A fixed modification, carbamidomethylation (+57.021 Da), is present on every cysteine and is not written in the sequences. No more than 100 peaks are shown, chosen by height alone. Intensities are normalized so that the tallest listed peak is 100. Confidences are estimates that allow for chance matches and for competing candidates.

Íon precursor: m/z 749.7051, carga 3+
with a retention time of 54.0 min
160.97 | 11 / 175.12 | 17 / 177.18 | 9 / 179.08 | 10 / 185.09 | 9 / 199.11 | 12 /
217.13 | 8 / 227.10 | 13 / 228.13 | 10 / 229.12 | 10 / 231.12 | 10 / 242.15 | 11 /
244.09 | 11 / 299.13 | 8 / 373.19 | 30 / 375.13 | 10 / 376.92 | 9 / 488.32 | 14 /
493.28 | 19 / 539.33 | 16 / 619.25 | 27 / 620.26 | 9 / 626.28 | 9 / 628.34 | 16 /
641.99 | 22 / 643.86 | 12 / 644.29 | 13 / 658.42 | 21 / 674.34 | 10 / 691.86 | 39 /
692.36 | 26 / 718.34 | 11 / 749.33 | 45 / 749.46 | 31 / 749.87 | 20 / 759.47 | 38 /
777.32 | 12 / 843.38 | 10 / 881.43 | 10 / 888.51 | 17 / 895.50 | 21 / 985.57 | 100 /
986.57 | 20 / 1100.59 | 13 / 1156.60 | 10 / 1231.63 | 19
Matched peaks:
m/z 175.12: y1+
m/z 488.32: y4+
m/z 658.42: y6+
m/z 759.47: y7+
m/z 888.51: y8+
m/z 985.57: y9+
m/z 493.28: y9++
m/z 1100.59: y10+
m/z 1231.63: y11+
m/z 881.43: y16++
m/z 242.15: b2+
m/z 644.29: b6+
m/z 626.28: b6-H2O+
m/z 199.11: int. TP
m/z 227.10: int. PE
m/z 244.09: int. QD
m/z 373.19: int. PFQ
m/z 375.13: int. QMD
m/z 619.25: int. PFQMD
m/z 986.57: y9+ isotope
Assignment: LQDEGTPFQMDPETGLITVR [very strong]
Modifications: none; Molecular formula: C97H155N25O34S; Theoretical neutral mass: 2246.0889 Da; Intensity explained: 51%; Cleavages seen: 11 of 19; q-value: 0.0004; Observed mass: 2246.093 Da; Stretches of unproven order: L1-Q2, D3-E4, G5-T6, P7-Q9, G15-L16, I17-V19

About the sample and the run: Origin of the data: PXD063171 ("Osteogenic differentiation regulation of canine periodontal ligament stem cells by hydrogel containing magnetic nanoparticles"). The sample material stems from Canis lupus lupus. Proteins extracted in urea/TEAB with protease inhibitor (EasyPep kit), reduced with TCEP, alkylated with iodoacetamide, digested 3 h, cleaned up, dried and resuspended in 0.1% formic acid; analysed on a Q Exactive. For digestion, trypsin was used. Measured on Q Exactive.